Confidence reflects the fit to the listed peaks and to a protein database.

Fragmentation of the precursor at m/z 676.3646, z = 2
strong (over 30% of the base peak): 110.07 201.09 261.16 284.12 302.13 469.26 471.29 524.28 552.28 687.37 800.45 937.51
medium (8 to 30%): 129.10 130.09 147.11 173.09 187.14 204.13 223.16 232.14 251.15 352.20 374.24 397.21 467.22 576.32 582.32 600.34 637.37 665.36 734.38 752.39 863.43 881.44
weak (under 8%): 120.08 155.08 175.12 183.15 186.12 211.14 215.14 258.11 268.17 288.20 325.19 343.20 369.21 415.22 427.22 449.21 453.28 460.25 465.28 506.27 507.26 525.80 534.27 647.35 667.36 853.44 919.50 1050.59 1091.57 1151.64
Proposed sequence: AETLHLSEPLGGK
Estimated probability: 0.99
Mass error: +0.2 ppm
Intensity explained: 94%
Residues whose order the peaks leave open: A1-E2
Peak labels: 110.07 is H immonium, 129.10 is y1-H2O, 130.09 is y1-NH3, 147.11 is y1, 173.09 is a2, 183.15 is internal PL-CO, 186.12 is y2-H2O, 187.14 is internal TL-CO, 201.09 is b2, 204.13 is y2, 211.14 is internal PL, 215.14 is internal TL, 223.16 is internal LH-CO, 251.15 is internal LH, 261.16 is y3, 268.17 is internal PLG, 284.12 is b3-H2O, 302.13 is b3, 325.19 is internal PLGG, 352.20 is internal TLH, 374.24 is y4, 397.21 is b4-H2O, 415.22 is b4, 427.22 is internal LSEP, 460.25 is y9-H2O 2+, 465.28 is internal TLHL, 467.22 is internal HLSE, 469.26 is y9 2+, 471.29 is y5, 524.28 is a5, 525.80 is y10 2+, 534.27 is b5-H2O, 552.28 is b5, 576.32 is y11 2+, 582.32 is y6-H2O, 600.34 is y6, 637.37 is a6, 647.35 is b6-H2O, 665.36 is b6, 667.36 is precursor-H2O 2+, 687.37 is y7, 734.38 is b7-H2O, 752.39 is b7, 800.45 is y8, 853.44 is a8, 863.43 is b8-H2O, 881.44 is b8, 919.50 is y9-H2O, 937.51 is y9, 1050.59 is y10, 1091.57 is b10, 1151.64 is y11

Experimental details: Organism of origin: Homo sapiens. Sample conditions: clinical group: histologically normal; time: fetal; material: placenta; extract: basic reversed-phase peptide fractionation; method: basic reversed-phase fractionation, LTQ Orbitrap Elite; fraction: 14. Peptide fragmentation: HCD.